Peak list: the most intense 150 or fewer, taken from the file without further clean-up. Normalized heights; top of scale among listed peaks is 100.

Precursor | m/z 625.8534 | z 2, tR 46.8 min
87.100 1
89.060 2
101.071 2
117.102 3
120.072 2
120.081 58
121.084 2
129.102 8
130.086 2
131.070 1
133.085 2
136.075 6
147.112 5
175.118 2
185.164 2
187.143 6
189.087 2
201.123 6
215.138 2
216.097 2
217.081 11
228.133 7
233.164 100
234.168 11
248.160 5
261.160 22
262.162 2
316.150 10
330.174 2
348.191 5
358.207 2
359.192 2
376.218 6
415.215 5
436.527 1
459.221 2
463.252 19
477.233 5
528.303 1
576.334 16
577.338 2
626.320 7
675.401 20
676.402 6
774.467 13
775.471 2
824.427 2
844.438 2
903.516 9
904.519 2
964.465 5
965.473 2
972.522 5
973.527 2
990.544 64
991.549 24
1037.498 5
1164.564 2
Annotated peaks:
y(1): 147.112
y(2): 248.160
y(3): 376.218
y(4): 463.252
y(5): 576.334
y(6): 675.401
y(7): 774.467
y(8): 903.516
y(9): 990.544
b(2): 261.160
b(3): 348.191
b(4): 477.233
y(1)-H2O: 129.102
y(1)-NH3: 130.086
y(3)-H2O: 358.207
y(3)-NH3: 359.192
b(4)-H2O: 459.221
a(2): 233.164
internal-SE-CO: 189.087
internal-IS: 201.123
internal-SQ: 216.097
internal-SE: 217.081
internal-SEV: 316.150
internal-SEVV: 415.215
imm Q: 101.071
imm F: 120.081
imm F iso1: 121.084
a(2) iso1: 234.168
b(2) iso1: 262.162
y(5) iso1: 577.338
y(6) iso1: 676.402
y(7) iso1: 775.471
y(8) iso1: 904.519
y(9) iso1: 991.549
Putative peptide: FISEVVLSQTK
Confidence: very high
Modifications: none
Calculated monoisotopic mass: 1249.6918 Da
Precursor mass error: +0.4 ppm
Cleavages seen: 9 of 10
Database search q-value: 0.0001
From protein: Pre-tRNA-processing protein PTA1 (PTA1, Q01329)
Order taken from the database: F1-I2

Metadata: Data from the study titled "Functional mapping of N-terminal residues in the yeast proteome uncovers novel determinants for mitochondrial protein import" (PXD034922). This sample is of Saccharomyces cerevisiae origin. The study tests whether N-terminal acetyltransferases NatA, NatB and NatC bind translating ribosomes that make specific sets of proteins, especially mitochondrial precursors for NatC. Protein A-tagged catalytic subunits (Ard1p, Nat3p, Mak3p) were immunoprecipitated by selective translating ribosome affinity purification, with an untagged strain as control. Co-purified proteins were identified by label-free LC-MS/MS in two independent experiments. The protease here was trypsin. Instrument used: Q Exactive. Fragmentation used: HCD.